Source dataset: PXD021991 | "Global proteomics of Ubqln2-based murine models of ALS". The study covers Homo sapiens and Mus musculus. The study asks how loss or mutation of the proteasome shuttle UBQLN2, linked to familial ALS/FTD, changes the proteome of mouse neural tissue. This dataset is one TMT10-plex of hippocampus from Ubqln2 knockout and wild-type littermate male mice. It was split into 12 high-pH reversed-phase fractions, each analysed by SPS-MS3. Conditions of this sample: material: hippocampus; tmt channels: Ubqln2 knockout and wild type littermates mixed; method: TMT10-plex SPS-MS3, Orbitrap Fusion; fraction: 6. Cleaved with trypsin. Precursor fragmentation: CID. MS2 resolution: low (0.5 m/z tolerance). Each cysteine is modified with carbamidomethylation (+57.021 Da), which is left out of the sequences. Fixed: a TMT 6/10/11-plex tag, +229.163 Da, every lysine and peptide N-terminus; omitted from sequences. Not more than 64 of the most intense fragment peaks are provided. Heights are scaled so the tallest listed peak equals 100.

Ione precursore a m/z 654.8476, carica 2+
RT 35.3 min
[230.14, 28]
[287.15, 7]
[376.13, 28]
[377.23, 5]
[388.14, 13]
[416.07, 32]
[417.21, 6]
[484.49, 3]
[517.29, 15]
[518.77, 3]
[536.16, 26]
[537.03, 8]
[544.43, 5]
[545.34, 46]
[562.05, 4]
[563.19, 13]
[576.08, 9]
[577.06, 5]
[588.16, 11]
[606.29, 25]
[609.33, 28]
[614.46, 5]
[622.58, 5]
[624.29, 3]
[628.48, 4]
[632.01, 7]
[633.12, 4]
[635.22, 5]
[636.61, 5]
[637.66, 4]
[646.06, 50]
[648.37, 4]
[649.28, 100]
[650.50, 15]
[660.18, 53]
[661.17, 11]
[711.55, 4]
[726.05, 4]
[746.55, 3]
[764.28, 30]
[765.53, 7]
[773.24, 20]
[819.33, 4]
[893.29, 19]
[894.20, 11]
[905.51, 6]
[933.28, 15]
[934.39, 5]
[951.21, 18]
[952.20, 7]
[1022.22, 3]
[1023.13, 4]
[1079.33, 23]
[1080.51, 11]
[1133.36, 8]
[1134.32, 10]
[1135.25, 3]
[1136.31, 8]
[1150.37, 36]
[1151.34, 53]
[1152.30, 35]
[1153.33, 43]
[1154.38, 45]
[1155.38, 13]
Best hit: GEEDLCK (near certain)
Chemical formula: C49[13C]8H95N11[15N]2O19S; Monoisotopic mass: 1307.6797 Da; Precursor error: +0.7 ppm; Share of listed intensity explained: 48%; Cleavages seen: 6 of 6; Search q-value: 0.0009; Observed mass: 1307.681 Da; Residues the ladder does not order: none
Annotated peaks: y1 = 376.13; y2 = 536.16; y3 = 649.28; y4 = 764.28; y5 = 893.29; b1 = 287.15; b2 = 416.07; b3 = 545.34; b4 = 660.18; b5 = 773.24; b6 = 933.28; a2 = 388.14; a3 = 517.29; precursor-18(2+) = 646.06; y1 M+1 = 377.23; b2 M+1 = 417.21; y2 M+1 = 537.03; b4 M+1 = 661.17; y5 M+1 = 894.20; b6 M+1 = 934.39